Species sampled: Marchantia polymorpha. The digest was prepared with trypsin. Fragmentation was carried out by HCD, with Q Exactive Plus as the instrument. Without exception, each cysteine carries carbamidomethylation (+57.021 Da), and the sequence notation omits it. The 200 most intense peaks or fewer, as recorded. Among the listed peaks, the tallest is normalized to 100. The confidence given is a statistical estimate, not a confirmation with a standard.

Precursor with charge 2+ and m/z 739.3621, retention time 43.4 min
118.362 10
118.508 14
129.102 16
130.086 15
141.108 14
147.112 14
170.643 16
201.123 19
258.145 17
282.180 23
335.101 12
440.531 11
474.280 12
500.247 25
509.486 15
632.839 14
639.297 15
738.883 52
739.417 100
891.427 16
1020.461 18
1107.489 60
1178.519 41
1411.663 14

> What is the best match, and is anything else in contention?
  LSVASEYEVSHEK (prob. 99%)

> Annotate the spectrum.
129.10 y1-H2O
130.09 y1-NH3
147.11 y1
201.12 b2
258.15 y2-H2O
282.18 b3-H2O
500.25 y4
639.30 y11^2+
891.43 y7
1020.46 y8
1107.49 y9
1178.52 y10

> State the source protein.
C2 DOCK-type domain-containing protein (AXG93_4542s1580, A0A176W0N7), residues 304 to 316.

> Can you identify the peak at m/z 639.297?
The peak at m/z 639.297 is the ion y11^2+, which here means the last 11 residues (VASEYEVSHEK), charge 2+.

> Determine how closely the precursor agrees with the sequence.
0.0 ppm, based on a calculated m/z of 739.3621.